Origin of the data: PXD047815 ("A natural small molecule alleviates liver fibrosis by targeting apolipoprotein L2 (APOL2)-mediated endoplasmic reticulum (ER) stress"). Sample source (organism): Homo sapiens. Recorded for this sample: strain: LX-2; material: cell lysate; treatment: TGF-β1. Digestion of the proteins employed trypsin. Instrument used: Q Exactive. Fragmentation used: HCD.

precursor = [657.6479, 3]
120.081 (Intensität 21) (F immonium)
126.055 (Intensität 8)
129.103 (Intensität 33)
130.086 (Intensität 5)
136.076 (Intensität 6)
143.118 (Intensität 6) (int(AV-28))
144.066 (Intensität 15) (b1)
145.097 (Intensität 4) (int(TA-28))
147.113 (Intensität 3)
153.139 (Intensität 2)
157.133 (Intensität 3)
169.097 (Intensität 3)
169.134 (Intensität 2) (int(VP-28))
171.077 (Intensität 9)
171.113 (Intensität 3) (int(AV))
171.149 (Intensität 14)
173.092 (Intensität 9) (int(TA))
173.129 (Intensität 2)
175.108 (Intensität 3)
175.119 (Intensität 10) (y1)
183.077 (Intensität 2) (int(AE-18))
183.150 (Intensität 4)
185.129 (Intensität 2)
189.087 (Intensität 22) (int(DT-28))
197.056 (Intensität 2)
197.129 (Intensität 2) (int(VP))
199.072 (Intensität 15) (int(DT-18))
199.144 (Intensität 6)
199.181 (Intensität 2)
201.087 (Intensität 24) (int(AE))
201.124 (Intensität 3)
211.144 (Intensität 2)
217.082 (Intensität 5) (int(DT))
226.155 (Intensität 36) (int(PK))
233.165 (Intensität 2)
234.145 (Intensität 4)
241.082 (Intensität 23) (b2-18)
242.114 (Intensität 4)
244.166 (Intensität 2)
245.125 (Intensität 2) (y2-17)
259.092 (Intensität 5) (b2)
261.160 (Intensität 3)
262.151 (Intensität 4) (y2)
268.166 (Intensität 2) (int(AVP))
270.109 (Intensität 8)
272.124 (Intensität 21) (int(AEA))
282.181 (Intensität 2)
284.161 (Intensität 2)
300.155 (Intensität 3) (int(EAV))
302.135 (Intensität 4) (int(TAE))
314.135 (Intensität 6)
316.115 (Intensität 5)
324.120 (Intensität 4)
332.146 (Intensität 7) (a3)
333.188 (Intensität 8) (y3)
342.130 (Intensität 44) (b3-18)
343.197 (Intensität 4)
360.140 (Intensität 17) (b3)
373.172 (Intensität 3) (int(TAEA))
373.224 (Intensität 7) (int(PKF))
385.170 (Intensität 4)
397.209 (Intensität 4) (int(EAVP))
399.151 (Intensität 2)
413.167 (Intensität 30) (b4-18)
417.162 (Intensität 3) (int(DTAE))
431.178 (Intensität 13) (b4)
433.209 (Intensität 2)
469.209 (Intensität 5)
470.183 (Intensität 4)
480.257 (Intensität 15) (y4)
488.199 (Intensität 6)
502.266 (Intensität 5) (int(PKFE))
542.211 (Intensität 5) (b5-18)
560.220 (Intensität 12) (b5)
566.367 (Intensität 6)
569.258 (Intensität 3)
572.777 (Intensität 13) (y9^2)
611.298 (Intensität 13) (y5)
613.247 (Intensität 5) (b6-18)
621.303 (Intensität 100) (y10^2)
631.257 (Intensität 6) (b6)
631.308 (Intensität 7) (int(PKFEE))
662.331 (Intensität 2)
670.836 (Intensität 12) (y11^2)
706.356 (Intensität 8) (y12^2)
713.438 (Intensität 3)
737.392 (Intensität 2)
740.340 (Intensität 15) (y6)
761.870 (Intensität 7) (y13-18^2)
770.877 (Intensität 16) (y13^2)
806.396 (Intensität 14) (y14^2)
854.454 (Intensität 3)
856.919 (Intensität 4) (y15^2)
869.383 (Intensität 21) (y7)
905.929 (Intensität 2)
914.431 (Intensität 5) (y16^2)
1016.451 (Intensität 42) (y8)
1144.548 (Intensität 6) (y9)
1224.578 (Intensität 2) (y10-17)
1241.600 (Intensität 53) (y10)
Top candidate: (ac)-TDTAEAVPKFEEMFASR - fairly high
PTMs: acetylation on the N-terminus | Mass error: +6.5 ppm | Explained intensity: 79% | Source protein: RNA guanine-N7 methyltransferase activating subunit (RAMAC, Q9BTL3) | Observed mass: 1969.922 Da